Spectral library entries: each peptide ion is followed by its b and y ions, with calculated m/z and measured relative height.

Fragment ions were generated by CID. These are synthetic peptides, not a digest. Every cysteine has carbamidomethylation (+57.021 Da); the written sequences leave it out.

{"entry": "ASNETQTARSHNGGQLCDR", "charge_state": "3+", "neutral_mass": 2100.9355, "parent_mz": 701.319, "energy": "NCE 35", "mz_values": [402.162,403.185,450.177,460.206,503.210,523.747,528.736,563.261,572.252,592.276,631.268,650.302,677.808,685.821,732.316,736.345,748.341,770.348,800.374,805.362,826.890,850.898,915.419,919.405,972.440,1046.486,1056.464,1143.496,1183.545], "intensity_values": [5,12,10,9,19,7,8,26,33,25,15,59,84,68,3,81,15,38,78,63,19,100,35,59,41,17,4,7,7], "annotation": ["b4","y7^2","y3","y8^2","b5","b10^2","y9^2","y4","y10^2","b11^2","b6","y11^2","b13^2","y12^2","b7","y13^2","y6","b15^2","y14^2","y7","b16^2","y15^2","y16^2","y8","y17^2","b10","y9","y10","b11"]}

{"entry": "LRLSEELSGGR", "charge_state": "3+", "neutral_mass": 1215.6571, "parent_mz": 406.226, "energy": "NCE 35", "mz_values": [145.085,175.119,188.601,192.142,232.140,235.658,245.143,270.192,289.162,309.664,364.701,374.185,376.194,383.277,417.701,421.243,464.759,470.309,474.243,489.278,493.269,521.780,552.294,599.351,618.321,728.394,747.363,841.478,928.510], "intensity_values": [1,1,11,1,5,1,18,3,52,2,39,1,100,2,1,74,46,4,1,16,3,1,1,13,2,32,1,5,1], "annotation": ["y3^2","y1","y4^2","b3^2","y2","b4^2","y5^2","b2","y3","y6^2","b6^2","y7^2","y4","b3","y8^2","b7^2","b8^2","b4","y9^2","y5","b9^2","b10^2","y10^2","b5","y6","b6","y7","b7","b8"]}

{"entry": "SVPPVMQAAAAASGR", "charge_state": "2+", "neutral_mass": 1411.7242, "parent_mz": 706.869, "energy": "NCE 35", "mz_values": [232.140,284.160,302.164,319.172,337.683,381.213,390.210,401.712,461.247,467.232,480.282,532.284,565.293,603.321,611.322,613.819,663.353,674.358,739.381,802.417,810.418,881.455,933.457,952.492,1023.529,1032.526,1094.566,1129.578,1181.598,1226.631,1238.620], "intensity_values": [1,1,1,1,1,1,1,1,1,1,1,1,1,1,1,100,1,1,1,1,1,1,1,1,1,1,1,1,1,1,1], "annotation": ["y2","b3","y7^2","y3","y8^2","b4","y4","y9^2","y5","y10^2","b5","y6","y12^2","y7","b6","y13^2","y14^2","y8","b7","y9","b8","b9","y10","b10","b11","y11","b12","y12","b13","y13","b14"]}

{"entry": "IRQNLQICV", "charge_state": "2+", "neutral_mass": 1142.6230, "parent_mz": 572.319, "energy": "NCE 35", "mz_values": [270.192,278.117,313.193,377.222,391.201,398.251,433.764,512.294,513.779,515.777,519.260,625.378,632.344,746.387,753.437,866.521,874.445,1026.551,1030.546], "intensity_values": [3,54,1,1,29,2,9,5,84,1,19,29,3,1,44,100,4,1,1], "annotation": ["b2","y2","b5^2","b6^2","y3","b3","b7^2","b4","b8^2","y8^2","y4","b5","y5","y6","b6","b7","y7","b8","y8"]}

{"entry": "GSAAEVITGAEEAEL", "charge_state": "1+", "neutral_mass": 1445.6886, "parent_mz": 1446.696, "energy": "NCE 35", "mz_values": [416.178,461.224,515.246,590.267,628.330,661.304,718.325,729.378,786.399,819.373,857.436,932.457,986.479,1031.526,1115.521,1160.568,1186.559,1231.605,1302.642,1315.601,1389.674], "intensity_values": [1,1,2,1,5,1,2,7,5,16,18,10,21,3,37,2,57,1,1,100,1], "annotation": ["b5","y4","b6","y5","b7","y6","y7","b8","b9","y8","b10","y9","b11","y10","b12","y11","b13","y12","y13","b14","y14"]}

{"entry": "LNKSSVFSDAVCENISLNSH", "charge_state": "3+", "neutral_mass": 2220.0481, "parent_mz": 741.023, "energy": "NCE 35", "mz_values": [228.134,243.109,279.138,315.184,335.680,356.229,357.152,388.719,432.235,443.261,457.222,470.236,489.748,525.267,530.293,537.238,557.268,574.801,586.772,622.290,629.362,654.816,670.352,719.338,723.320,776.359,776.430,784.395,832.901,846.388,863.462,913.437,932.959,933.420,978.489,989.981,997.468,1049.526,1054.489,1073.468,1148.595,1172.536,1243.574,1308.625,1358.600,1437.668,1445.633,1551.711], "intensity_values": [1,5,1,1,1,3,14,1,1,3,1,17,6,6,3,1,100,9,7,4,15,6,21,10,29,26,26,24,45,4,5,21,12,12,6,8,6,15,2,49,18,7,1,2,1,1,1,1], "annotation": ["b2","y2","y5^2","b6^2","y6^2","b3","y3","b7^2","b8^2","b4","y8^2","y4","b9^2","b10^2","b5","y9^2","y5","b11^2","y10^2","y11^2","b6","b12^2","y6","b13^2","y13^2","b14^2","b7","y7","b15^2","y15^2","b8","y8","b17^2","y17^2","b9","b18^2","y18^2","b10","y19^2","y9","b11","y10","y11","b12","y12","b13","y13","b14"]}

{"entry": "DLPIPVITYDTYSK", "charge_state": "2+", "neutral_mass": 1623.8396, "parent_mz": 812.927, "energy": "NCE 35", "mz_values": [229.118,234.145,326.171,397.208,439.201,439.255,498.256,536.308,545.277,593.803,613.283,635.376,698.872,748.460,755.414,776.346,849.508,877.394,990.478,1012.571,1089.546,1127.598,1186.599,1228.646,1299.683,1391.709,1396.736,1478.741], "intensity_values": [1,1,9,1,13,13,1,1,1,10,3,3,95,5,1,3,1,7,7,1,1,1,100,1,1,1,6,1], "annotation": ["b2","y2","b3","y3","y7^2","b4","y4","b5","y9^2","y10^2","y5","b6","y12^2","b7","y13^2","y6","b8","y7","y8","b9","y9","b10","y10","b11","y11","b12","y12","b13"]}

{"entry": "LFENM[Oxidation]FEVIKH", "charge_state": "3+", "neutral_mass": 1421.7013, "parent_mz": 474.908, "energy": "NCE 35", "mz_values": [156.077,199.132,248.666,261.160,284.172,313.187,390.202,397.256,460.239,496.324,504.245,517.260,581.782,625.367,651.281,655.316,772.435,798.349,919.471,927.392,1026.460,1139.544,1162.556], "intensity_values": [7,1,1,15,2,1,2,5,9,3,1,15,100,2,2,59,1,1,1,1,1,1,1], "annotation": ["y1","y3^2","y4^2","b2","y2","y5^2","b3","y3","y7^2","y4","b4","y8^2","y9^2","y5","b5","y10^2","y6","b6","y7","b7","b8","b9","y9"]}

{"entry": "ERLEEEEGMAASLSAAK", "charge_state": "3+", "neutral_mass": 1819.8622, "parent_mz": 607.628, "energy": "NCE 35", "mz_values": [200.121,218.150,245.155,286.151,289.187,324.190,329.164,359.708,376.219,399.235,425.229,453.739,458.206,486.717,489.303,518.261,528.278,552.237,576.335,582.782,587.756,623.274,647.303,647.372,666.790,718.409,723.332,766.849,768.367,786.363,802.367,837.886,846.417,849.450,906.471,915.405,972.427,1035.514,1103.467,1164.557,1174.505], "intensity_values": [2,6,1,3,18,1,2,7,40,1,11,6,18,16,34,14,9,80,87,2,100,61,91,91,57,64,31,72,6,12,21,57,6,9,10,12,19,1,8,1,2], "annotation": ["b3^2","y2","y5^2","b2","y3","y7^2","b5^2","y8^2","y4","b3","y9^2","y10^2","b7^2","b8^2","y5","y11^2","b4","b9^2","y6","y12^2","b10^2","b11^2","y13^2","y7","b12^2","y8","b13^2","b14^2","y15^2","b6","b15^2","b16^2","y16^2","y9","y10","b7","b8","y11","b9","y12","b10"]}

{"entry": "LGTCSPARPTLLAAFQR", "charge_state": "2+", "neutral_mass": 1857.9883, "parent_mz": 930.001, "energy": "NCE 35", "mz_values": [272.160,303.178,422.211,432.191,450.246,460.272,521.261,521.283,577.803,586.849,592.320,616.276,622.367,634.345,670.893,687.313,705.382,705.404,714.410,794.425,818.488,843.414,873.459,919.536,940.467,1016.589,1041.515,1154.599,1243.727,1267.683,1338.720,1340.780,1409.757,1427.812,1556.825,1587.842,1684.884], "intensity_values": [1,1,4,5,3,6,12,12,7,5,9,5,4,6,22,7,23,23,23,14,11,26,21,13,4,100,8,14,3,17,24,4,26,3,11,1,24], "annotation": ["b3","y2","b8^2","b4","y3","y8^2","b10^2","y4","b11^2","y10^2","y5","b6","y11^2","b12^2","y12^2","b7","b14^2","y6","y13^2","y14^2","y7","b8","y16^2","y8","b9","y9","b10","b11","y11","b12","b13","y12","b14","y13","b15","y14","b16"]}